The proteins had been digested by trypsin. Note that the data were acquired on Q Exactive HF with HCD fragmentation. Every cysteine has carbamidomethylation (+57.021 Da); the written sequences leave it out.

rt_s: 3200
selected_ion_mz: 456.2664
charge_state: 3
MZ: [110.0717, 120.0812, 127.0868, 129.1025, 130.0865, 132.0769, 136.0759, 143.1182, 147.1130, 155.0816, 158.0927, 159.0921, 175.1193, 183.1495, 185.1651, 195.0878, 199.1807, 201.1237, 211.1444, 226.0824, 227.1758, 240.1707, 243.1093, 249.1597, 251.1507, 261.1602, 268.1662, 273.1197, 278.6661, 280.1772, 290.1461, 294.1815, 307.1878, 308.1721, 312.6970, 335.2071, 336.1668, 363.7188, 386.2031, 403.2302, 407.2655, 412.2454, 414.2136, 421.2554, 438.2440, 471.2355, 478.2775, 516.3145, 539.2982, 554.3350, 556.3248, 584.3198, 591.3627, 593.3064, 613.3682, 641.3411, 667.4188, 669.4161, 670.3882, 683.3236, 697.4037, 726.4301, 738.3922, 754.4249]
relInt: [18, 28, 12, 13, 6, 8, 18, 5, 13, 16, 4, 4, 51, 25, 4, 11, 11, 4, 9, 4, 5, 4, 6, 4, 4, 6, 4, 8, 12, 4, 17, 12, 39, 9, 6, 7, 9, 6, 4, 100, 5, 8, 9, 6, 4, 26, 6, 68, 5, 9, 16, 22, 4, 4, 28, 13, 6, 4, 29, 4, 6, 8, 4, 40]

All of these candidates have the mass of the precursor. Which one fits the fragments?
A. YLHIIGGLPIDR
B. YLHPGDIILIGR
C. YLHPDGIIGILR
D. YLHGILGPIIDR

Option D: YLHGILGPIIDR.

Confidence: 0.99
Fragment assignments: 110.0717 = immonium H; 127.0868 = internal GP-CO; 136.0759 = immonium Y; 155.0816 = internal GP; 158.0927 = y_1-NH3; 175.1193 = y_1; 183.1495 = internal PI-CO; 195.0878 = internal HG; 199.1807 = internal IL-CO; 211.1444 = internal PI; 227.1758 = internal IL; 249.1597 = a_2; 251.1507 = internal LH; 268.1662 = internal LGP; 273.1197 = y_2-NH3; 290.1461 = y_2; 307.1878 = y_5++; 308.1721 = internal LHG; 386.2031 = y_3-NH3; 403.2302 = y_3; 414.2136 = b_3; 421.2554 = internal LHGI; 471.2355 = b_4; 516.3145 = y_4; 556.3248 = a_5; 584.3198 = b_5; 613.3682 = y_5; 670.3882 = y_6; 697.4037 = b_6; 726.4301 = a_7; 754.4249 = b_7